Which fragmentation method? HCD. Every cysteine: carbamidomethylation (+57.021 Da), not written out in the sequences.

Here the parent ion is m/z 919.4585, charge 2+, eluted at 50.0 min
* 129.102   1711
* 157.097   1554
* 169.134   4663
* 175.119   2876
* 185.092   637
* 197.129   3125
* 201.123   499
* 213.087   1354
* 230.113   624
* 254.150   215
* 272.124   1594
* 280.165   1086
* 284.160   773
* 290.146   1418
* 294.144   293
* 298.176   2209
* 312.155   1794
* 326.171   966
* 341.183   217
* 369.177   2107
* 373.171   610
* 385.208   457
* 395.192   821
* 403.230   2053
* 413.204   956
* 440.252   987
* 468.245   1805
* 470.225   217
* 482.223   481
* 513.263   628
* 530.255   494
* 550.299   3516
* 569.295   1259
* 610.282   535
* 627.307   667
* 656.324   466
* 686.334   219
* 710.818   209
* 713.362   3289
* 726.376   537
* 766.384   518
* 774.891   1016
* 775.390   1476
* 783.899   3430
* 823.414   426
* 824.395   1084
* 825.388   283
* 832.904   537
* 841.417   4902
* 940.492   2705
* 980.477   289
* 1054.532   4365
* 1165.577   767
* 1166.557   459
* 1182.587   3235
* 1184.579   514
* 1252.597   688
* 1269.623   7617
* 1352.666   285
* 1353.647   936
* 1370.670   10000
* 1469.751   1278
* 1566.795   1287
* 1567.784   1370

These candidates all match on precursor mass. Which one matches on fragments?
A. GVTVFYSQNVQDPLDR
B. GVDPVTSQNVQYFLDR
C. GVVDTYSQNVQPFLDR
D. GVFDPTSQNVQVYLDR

B; GVDPVTSQNVQYFLDR.

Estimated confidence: confident
Annotation: y1 +R = 175.119, y2 +D = 290.146, y3 +L = 403.230, y4 +F = 550.299, y5 +Y = 713.362, y6 +Q = 841.417, y7 +V = 940.492, y8 +N = 1054.532, y9 +Q = 1182.587, y10 +S = 1269.623, y11 +T = 1370.670, y12 +V = 1469.751, y13 +P = 1566.795, y13 2+ = 783.899, b2 +GV = 157.097, b3 +D = 272.124, b4 +P = 369.177, b5 +V = 468.245, b6 +T = 569.295, b7 +S = 656.324, y6-H2O = 823.414, y6-NH3 = 824.395, y10-NH3 = 1252.597, y11-H2O = 1352.666, y11-NH3 = 1353.647, y13-H2O 2+ = 774.891, y13-NH3 2+ = 775.390, y14-NH3 2+ = 832.904, b10-NH3 = 980.477, a2 = 129.102, a4 = 341.183, a5 = 440.252, internal PV-CO = 169.134, internal DP-CO = 185.092, internal PV = 197.129, internal VT = 201.123, internal DP = 213.087, internal PVT-H2O = 280.165, internal PVT = 298.176, internal VDP = 312.155, internal PVTS = 385.208, internal DPVT = 413.204, internal PVTSQ = 513.263, internal PVTSQN = 627.307